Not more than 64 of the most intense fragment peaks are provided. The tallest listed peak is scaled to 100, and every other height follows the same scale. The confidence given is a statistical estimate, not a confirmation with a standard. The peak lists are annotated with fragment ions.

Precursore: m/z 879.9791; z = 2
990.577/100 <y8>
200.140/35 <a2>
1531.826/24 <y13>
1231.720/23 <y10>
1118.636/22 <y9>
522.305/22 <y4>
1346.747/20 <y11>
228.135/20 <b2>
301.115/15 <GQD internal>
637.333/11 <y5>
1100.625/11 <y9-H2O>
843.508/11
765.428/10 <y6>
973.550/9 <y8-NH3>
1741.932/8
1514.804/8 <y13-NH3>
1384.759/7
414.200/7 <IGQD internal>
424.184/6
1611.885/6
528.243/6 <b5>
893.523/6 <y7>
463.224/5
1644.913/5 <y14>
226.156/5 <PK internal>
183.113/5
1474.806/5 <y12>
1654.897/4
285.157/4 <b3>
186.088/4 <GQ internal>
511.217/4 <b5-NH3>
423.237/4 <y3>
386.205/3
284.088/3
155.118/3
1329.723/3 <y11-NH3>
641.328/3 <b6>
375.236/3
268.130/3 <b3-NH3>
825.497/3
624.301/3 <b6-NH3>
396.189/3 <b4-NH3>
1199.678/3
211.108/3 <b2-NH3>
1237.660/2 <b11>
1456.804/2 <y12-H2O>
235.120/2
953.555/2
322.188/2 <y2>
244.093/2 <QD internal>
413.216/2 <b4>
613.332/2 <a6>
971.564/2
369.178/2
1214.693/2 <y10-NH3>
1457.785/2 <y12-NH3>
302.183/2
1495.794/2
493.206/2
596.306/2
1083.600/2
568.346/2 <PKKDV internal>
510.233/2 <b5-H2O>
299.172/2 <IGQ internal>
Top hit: NIGQDIQPKKDVTRF, almost certain
Formula: C77H127N23O24 | Theoretical neutral mass: 1757.9424 Da | Share of listed intensity explained: 82% | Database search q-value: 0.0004 | Protein: Large ribosomal subunit protein eL8 (rpl-7A, Q966C6) | Organism: Caenorhabditis elegans | Precursor neutral mass: 1757.944 Da

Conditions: Sample origin: Caenorhabditis elegans. Digestion of the proteins employed chymotrypsin.